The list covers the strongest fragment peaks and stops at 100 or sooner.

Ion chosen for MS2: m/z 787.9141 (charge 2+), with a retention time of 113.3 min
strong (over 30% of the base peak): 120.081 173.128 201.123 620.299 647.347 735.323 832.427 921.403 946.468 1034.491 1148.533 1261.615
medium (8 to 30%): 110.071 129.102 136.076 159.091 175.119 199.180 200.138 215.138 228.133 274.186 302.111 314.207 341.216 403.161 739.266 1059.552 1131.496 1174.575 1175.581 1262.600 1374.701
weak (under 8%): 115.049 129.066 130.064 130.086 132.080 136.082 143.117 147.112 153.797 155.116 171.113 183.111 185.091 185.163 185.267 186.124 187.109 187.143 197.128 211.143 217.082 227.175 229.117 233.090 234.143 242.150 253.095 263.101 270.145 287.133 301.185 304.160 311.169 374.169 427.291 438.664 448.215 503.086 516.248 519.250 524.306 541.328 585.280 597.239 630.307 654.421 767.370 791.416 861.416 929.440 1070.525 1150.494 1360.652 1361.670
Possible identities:
  TVILNIWDTAGSER | 99%
Molecular formula: C69H111N19O23
Mass error: +2.3 ppm
Bond coverage: 11 of 13
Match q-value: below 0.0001
Precursor neutral mass: 1573.814 Da
Annotation: 921.403 is y8 | 201.123 is b2 | 1148.533 is y10 | 173.128 is a2 | 620.299 is y6 | 1261.615 is y11 | 735.323 is y7 | 1034.491 is y9 | 175.119 is y1 | 159.091 is Imm-W | 314.207 is b3 | 1374.701 is y12 | 341.216 is ILN internal | 200.138 is LN-CO internal | 228.133 is LN internal | 1131.496 is y10-NH3 | 403.161 is WDT internal | 302.111 is WD internal | 199.180 is IL-CO internal | 519.250 is y5 | 374.169 is y3-NH3 | 227.175 is IL internal | 427.291 is b4 | 654.421 is b6 | 516.248 is IWDT internal | 304.160 is y2 | 541.328 is b5 | 183.111 is b2-H2O | 448.215 is y4 | 524.306 is b5-NH3 | 217.082 is DT internal | 287.133 is y2-NH3 | 129.066 is AG internal

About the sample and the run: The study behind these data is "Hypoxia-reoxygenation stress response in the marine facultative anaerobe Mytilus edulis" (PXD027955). Sample: Mytilus edulis. Sample details: material: digestive gland mitochondria; extract: phosphoprotein enrichment; treatment: hypoxia-reoxygenation (10 min anoxia, 15 min reoxygenation). The peptides result from digestion with trypsin. Source instrument: Q Exactive.